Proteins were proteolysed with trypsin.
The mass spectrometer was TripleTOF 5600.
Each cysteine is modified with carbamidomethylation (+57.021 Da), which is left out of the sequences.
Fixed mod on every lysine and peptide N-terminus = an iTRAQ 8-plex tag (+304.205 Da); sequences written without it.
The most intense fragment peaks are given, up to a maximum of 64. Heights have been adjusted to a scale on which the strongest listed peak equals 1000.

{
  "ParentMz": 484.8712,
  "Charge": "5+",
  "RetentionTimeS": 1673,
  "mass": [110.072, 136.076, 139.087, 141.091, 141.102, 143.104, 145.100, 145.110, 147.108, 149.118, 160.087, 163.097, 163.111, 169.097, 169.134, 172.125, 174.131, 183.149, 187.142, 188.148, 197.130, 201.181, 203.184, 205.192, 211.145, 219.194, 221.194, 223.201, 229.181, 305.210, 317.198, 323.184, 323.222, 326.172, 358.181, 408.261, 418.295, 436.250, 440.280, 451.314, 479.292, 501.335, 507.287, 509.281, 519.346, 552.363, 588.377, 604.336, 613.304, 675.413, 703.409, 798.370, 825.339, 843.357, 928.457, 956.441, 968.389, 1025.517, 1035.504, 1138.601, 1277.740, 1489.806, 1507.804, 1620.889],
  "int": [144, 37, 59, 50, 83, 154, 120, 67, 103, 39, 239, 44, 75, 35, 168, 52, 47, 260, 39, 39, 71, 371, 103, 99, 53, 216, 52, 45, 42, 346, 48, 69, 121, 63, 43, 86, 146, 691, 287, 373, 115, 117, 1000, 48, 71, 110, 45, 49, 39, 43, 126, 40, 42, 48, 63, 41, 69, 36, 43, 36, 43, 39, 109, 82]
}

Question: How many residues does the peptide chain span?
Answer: 17 residues.

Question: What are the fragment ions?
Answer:
* 451.314 = y(1) +K
* 552.363 = y(2) +T
* 1277.740 = y(9)
* 1507.804 = y(11) +DD
* 1620.889 = y(12) +L
* 436.250 = b(1) +M
* 507.287 = b(2) +A
* 604.336 = b(3) +P
* 703.409 = b(4) +V
* 408.261 = a(1)
* 479.292 = a(2)
* 675.413 = a(4)
* 358.181 = internal SNR
* 305.210 = cleaved tag

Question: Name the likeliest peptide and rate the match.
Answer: MAPVPLDDSNRPASLTK
Match confidence: 0.99

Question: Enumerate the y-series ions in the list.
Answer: y1, y2, y9, y11 and y12.

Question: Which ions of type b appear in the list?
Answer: b1, b2, b3 and b4.